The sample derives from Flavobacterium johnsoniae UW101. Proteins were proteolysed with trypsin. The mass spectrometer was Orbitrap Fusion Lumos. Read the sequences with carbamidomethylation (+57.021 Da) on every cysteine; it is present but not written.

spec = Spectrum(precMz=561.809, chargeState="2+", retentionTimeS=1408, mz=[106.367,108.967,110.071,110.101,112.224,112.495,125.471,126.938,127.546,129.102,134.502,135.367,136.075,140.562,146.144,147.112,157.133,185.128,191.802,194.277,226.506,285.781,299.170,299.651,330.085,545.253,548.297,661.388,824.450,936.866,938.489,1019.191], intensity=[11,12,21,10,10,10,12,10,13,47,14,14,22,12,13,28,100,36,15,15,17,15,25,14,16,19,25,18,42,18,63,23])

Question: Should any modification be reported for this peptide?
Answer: None.

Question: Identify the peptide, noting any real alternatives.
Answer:
1. AINYLEKGSK [99%]

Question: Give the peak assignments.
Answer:
147.112 y1
548.297 y5
661.388 y6
824.450 y7
938.489 y8
185.128 b2
299.170 b3
129.102 y1-18
157.133 a2
136.075 immonium Y

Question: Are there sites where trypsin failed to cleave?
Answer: The peptide has 1, after K7.

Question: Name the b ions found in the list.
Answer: b2 and b3.

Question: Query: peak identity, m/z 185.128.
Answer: For m/z 185.128, the assignment is b2: the first 2 residues (AI), charge 1+.

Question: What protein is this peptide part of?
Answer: Acetate kinase (ackA, A5FE24), residues 190 to 199.